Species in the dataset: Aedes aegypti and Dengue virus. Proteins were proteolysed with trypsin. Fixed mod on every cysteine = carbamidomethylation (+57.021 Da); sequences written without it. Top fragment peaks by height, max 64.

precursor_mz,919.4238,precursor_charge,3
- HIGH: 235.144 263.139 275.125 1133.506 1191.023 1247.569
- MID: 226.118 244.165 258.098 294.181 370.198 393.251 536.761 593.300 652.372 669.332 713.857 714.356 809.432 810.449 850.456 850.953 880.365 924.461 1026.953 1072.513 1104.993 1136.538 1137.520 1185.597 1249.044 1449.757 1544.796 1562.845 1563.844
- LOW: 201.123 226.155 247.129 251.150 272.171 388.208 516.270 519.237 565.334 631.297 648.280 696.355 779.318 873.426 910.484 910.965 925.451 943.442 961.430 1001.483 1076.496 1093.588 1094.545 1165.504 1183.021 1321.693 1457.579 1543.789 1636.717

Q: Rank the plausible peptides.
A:
1) YVIDGGVMERPENCPDN(deam)LYNLMR [99%]

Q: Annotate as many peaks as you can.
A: 696.355 (y5) | 809.432 (y6) | 924.461 (y7) | 1136.538 (y9) | 1636.717 (y13) | 961.430 (y15^2) | 1026.953 (y16^2) | 1076.496 (y17^2) | 1104.993 (y18^2) | 1133.506 (y19^2) | 1191.023 (y20^2) | 1247.569 (y21^2) | 263.139 (b2) | 235.144 (a2)

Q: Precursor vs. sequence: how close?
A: The calculated m/z is 919.4207, so the error is +3.3 ppm.